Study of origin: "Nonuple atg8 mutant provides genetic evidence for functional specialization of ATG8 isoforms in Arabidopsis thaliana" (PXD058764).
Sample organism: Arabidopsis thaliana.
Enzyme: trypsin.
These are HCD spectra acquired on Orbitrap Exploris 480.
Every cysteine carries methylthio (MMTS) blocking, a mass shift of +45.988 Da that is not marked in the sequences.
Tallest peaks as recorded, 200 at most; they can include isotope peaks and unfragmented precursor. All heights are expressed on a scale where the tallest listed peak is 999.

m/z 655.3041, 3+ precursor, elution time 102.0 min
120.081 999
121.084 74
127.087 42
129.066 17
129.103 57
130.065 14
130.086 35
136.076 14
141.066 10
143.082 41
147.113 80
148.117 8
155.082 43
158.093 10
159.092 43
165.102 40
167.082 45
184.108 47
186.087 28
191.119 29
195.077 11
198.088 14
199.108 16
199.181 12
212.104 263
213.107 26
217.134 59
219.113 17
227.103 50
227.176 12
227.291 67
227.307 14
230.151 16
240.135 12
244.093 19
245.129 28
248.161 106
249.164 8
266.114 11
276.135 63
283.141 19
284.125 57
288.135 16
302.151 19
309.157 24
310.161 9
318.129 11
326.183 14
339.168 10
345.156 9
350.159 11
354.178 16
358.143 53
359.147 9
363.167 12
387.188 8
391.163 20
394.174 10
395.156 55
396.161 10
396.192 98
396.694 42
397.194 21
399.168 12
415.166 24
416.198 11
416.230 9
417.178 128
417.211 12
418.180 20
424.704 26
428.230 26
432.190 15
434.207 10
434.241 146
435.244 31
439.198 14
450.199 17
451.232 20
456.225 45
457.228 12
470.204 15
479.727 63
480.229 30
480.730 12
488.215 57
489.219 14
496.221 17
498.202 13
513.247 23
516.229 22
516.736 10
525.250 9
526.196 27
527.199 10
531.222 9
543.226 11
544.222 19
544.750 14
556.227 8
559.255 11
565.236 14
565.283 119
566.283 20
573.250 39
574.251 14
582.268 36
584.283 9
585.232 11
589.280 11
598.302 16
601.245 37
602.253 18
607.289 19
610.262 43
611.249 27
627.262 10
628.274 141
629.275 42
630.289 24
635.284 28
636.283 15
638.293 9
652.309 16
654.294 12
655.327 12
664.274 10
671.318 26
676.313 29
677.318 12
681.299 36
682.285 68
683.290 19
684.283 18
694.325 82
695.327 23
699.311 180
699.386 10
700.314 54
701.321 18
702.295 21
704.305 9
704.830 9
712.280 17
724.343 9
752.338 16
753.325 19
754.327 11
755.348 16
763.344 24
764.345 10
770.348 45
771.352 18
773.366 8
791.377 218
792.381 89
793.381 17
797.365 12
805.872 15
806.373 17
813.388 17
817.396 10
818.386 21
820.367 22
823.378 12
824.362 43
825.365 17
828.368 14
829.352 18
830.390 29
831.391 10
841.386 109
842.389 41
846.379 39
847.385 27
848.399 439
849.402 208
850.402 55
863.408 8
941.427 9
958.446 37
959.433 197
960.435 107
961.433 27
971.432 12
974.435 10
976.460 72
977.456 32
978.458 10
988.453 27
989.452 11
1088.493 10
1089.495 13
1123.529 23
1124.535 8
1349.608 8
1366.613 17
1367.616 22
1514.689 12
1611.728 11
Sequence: AAPNPFGDAFQGPEMWTK [firm]
PTMs: none
Chemical formula: C90H126N22O26S
Precursor mass error: -1.5 ppm
Observed mass: 1962.890 Da
Assignments:
120.081 → F immonium
848.399 → y7
212.104 → PN internal
791.377 → y6
849.402 → y7 13C
959.433 → y8-NH3
434.241 → y3
628.274 → PNPFGD internal
417.178 → PFGD internal
565.283 → y4
841.386 → b9
960.435 → y8-NH3 13C
248.161 → y2
396.192 → y6++
792.381 → y6 13C
694.325 → y5
147.113 → y1
121.084 → F immonium 13C
976.460 → y8
479.727 → y8-H2O++
276.135 → FQ internal
217.134 → PF-CO internal
129.103 → y1-H2O
488.215 → PFGDA internal
284.125 → GPE internal
850.402 → y7 13C2
358.143 → PEM internal
227.103 → PE internal
184.108 → PN-CO internal
770.348 → b8
456.225 → PNPF internal
159.092 → W immonium
824.362 → b9-NH3
155.082 → GP internal
396.694 → y6++ 13C
127.087 → GP-CO internal
629.275 → PNPFGD internal 13C
842.389 → b9 13C
143.082 → b2
958.446 → y8-H2O
130.086 → y1-NH3
977.456 → y8 13C
435.244 → y3 13C
480.229 → y8-H2O++ 13C
676.313 → y5-H2O
191.119 → AF-CO internal
830.390 → y7-H2O
245.129 → PF internal
186.087 → QG internal
635.284 → PFGDAF internal
961.433 → y8-NH3 13C2
988.453 → b10
213.107 → PN internal 13C
424.704 → y7++
309.157 → PNP internal
415.166 → GPEM internal
513.247 → PNPFG internal
695.327 → y5 13C
1123.529 → y9
1367.616 → y12 13C
397.194 → y6++ 13C2
451.232 → b5
418.180 → PFGD internal 13C
391.163 → FGDA internal
566.283 → y4 13C
302.151 → PFG internal
753.325 → b8-NH3
244.093 → GDA internal
283.141 → y4++
544.222 → PEMW internal
771.352 → b8 13C
1366.613 → y12
219.113 → AF internal
813.388 → a9
825.365 → b9-NH3 13C
806.373 → y14++ 13C
793.381 → y6 13C2
354.178 → b4
752.338 → b8-H2O
288.135 → WT internal
199.108 → PE-CO internal
598.302 → b6
230.151 → y2-H2O
636.283 → PFGDAF internal 13C
805.872 → y14++
326.183 → a4
489.219 → PFGDA internal 13C
417.211 → y3-NH3
677.318 → y5-H2O 13C
797.365 → y14-NH3++
480.730 → y8-H2O++ 13C2
823.378 → b9-H2O
971.432 → b10-NH3
457.228 → PNPF internal 13C
240.135 → b3
318.129 → MW internal
989.452 → b10 13C
266.114 → GPE-H2O internal
754.327 → b8-NH3 13C
158.093 → QG-CO internal
434.207 → b5-NH3
831.391 → y7-H2O 13C
978.458 → y8 13C2
359.147 → PEM internal 13C
416.230 → y3-H2O
310.161 → PNP internal 13C
638.293 → b7-NH3
148.117 → y1 13C
773.366 → y6-H2O
1124.535 → y9 13C
249.164 → y2 13C
387.188 → y6-H2O++